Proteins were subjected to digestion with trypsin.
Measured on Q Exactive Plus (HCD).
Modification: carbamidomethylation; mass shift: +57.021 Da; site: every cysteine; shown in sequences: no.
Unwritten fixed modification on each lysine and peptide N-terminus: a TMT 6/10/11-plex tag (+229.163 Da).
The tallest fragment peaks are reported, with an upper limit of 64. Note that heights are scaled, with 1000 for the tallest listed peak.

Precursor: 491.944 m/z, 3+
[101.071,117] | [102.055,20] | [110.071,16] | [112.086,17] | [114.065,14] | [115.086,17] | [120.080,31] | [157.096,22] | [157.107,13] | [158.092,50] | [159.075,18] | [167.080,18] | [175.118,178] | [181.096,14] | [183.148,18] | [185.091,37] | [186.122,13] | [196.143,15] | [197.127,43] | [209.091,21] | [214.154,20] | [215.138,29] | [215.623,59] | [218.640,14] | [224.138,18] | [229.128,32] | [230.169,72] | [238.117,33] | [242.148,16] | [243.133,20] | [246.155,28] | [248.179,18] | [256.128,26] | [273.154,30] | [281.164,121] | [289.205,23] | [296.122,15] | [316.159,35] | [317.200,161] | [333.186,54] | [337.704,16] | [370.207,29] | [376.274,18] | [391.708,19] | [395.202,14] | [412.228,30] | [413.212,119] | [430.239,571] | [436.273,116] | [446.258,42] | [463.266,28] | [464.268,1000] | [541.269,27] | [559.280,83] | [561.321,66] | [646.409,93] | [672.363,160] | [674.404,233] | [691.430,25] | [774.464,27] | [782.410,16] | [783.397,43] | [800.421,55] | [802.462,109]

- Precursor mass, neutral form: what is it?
  The calculation (m/z − 1.00728) × 3 returns 1472.810 Da.

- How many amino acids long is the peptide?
  Residue count: 11.

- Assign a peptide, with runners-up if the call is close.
  SFPLQLEPSAR [99%]

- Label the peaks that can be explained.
  175.118 → y1
246.155 → y2
333.186 → y3
430.239 → y4
215.623 → y4++
559.280 → y5
672.363 → y6
800.421 → y7
317.200 → b1
464.268 → b2
561.321 → b3
674.404 → b4
802.462 → b5
157.107 → y1-H2O
158.092 → y1-NH3
229.128 → y2-NH3
316.159 → y3-NH3
412.228 → y4-H2O
413.212 → y4-NH3
541.269 → y5-H2O
782.410 → y7-H2O
783.397 → y7-NH3
391.708 → y7-H2O++
446.258 → b2-H2O
289.205 → a1
436.273 → a2
646.409 → a4
774.464 → a5
157.096 → int(PS-CO)
159.075 → int(SA)
167.080 → int(PS-H2O)
185.091 → int(PS)
214.154 → int(LQ-CO)
215.138 → int(LE-CO)
238.117 → int(PSA-H2O)
242.148 → int(LQ)
243.133 → int(LE)
256.128 → int(PSA)
101.071 → immonium Q
102.055 → immonium E
112.086 → immonium R-NH3
120.080 → immonium F
230.169 → intact tag

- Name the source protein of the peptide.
  Phosphatidylinositol 4,5-bisphosphate 3-kinase catalytic subunit delta isoform (Pik3cd, O35904), residues 166 to 176 (other genes whose proteins hold it: 1).

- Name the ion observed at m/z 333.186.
  What appears at m/z 333.186 is y3, namely the last 3 residues (SAR), charge 1+.

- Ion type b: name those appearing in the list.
  b1, b2, b3, b4 and b5.

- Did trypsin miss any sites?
  Count: 0.